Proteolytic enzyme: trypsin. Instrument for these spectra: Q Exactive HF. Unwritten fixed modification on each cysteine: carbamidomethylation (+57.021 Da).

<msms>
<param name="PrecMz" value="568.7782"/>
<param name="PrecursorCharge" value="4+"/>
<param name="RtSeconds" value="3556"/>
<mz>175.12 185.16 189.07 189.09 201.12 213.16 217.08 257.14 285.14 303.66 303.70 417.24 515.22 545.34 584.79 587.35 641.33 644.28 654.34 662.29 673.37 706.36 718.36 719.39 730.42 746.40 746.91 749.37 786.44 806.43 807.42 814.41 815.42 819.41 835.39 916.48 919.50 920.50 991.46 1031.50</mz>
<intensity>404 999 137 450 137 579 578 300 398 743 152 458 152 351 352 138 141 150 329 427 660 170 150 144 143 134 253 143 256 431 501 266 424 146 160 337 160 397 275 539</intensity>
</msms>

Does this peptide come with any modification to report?
The answer is no.

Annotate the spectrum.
{"y1": 175.12, "a2": 257.14, "b2": 285.14, "y3": 417.24, "b4": 515.22, "y4": 545.34, "y10++": 584.79, "y11++": 641.33, "b5-H2O": 644.28, "b5": 662.29, "y6": 730.42, "y13++": 749.37, "y8": 916.48, "b8": 991.46, "y9": 1031.50}

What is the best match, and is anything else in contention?
HFETFITDLHDADGQKIER
P(correct): 99%